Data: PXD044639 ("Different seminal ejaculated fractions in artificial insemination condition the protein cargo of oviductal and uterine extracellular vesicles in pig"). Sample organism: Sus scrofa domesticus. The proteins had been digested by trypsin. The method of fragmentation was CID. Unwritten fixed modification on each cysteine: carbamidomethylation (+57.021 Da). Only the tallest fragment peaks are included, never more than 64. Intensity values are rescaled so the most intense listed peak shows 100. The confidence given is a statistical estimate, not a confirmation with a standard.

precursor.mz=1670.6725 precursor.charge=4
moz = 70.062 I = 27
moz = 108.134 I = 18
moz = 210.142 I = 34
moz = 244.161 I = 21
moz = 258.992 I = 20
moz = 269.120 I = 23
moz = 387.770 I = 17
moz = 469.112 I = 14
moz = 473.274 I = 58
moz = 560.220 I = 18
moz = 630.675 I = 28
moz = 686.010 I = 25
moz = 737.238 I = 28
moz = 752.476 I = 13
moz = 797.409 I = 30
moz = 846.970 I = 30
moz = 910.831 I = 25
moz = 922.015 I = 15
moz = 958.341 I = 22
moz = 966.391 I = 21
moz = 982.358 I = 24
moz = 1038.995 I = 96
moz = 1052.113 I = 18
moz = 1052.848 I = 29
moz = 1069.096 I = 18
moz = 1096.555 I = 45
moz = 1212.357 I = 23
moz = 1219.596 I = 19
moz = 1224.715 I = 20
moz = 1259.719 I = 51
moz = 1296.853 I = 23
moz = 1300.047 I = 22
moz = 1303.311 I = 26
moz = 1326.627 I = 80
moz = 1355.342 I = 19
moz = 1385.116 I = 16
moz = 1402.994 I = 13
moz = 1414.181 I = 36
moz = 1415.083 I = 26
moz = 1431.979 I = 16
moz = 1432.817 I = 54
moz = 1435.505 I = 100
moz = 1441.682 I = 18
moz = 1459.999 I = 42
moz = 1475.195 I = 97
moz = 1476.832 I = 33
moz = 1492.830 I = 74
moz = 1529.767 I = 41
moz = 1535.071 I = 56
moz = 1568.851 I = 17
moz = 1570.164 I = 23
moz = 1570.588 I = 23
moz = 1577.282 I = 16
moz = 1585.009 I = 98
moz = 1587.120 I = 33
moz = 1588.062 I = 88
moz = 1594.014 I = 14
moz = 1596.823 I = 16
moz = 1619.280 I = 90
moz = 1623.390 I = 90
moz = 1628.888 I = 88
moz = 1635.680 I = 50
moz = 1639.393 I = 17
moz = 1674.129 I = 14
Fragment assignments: none made
Putative peptide: unidentified
Precursor neutral mass: 6678.661 Da